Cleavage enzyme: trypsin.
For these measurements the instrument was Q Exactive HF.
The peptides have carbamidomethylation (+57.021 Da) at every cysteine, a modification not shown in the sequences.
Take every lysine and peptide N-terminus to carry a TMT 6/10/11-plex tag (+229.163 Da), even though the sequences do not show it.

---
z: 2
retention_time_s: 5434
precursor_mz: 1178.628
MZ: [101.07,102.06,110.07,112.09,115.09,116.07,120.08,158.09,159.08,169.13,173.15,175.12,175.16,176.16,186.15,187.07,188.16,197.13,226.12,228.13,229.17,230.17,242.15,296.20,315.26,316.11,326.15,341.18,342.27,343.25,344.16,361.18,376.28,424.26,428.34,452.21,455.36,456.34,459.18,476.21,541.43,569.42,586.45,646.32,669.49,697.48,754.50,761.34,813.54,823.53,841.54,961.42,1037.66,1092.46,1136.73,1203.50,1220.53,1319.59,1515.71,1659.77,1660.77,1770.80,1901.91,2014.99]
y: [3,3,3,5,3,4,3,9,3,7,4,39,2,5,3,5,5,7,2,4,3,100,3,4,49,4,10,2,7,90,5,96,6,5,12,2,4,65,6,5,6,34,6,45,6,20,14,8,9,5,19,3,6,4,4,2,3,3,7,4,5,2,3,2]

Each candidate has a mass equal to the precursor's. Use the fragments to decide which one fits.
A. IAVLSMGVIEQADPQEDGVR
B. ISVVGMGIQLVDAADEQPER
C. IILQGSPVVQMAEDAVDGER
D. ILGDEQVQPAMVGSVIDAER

Answer: C, IILQGSPVVQMAEDAVDGER. Matching b and y ions: 2 for A, 2 for B, 19 for C and 3 for D.

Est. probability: 0.99
Peak assignments: 230.17 is tag ion; 361.18 is y3+; 343.25 is b1+; 456.34 is b2+; 315.26 is a1+; 646.32 is y6+; 175.12 is y1+; 569.42 is b3+; 697.48 is b4+; 841.54 is b6+; 754.50 is b5+; 428.34 is a2+; 158.09 is y1-NH3+; 813.54 is a6+; 761.34 is y7+; 197.13 is int(PV); 169.13 is int(PV-CO); 1515.71 is y14+; 459.18 is y4-NH3+; 1037.66 is b8+; 669.49 is a4+; 541.43 is a3+; 1660.77 is y16+ M+1; 476.21 is y4+; 823.53 is b6-H2O+; 424.26 is int(PVVQ); 344.16 is y3-NH3+; 187.07 is int(DA); 112.09 is immonium R-NH3; 228.13 is int(VQ); 1659.77 is y16+; 316.11 is int(AED); 296.20 is int(PVV); 1136.73 is b9+; 1092.46 is y10+; 961.42 is y9+; 102.06 is immonium E; 1319.59 is y12+; 159.08 is int(DA-CO); 1220.53 is y11+; 101.07 is immonium Q; 242.15 is int(LQ); 1770.80 is y17-NH3+; 341.18 is int(GSPV); 1203.50 is y11-NH3+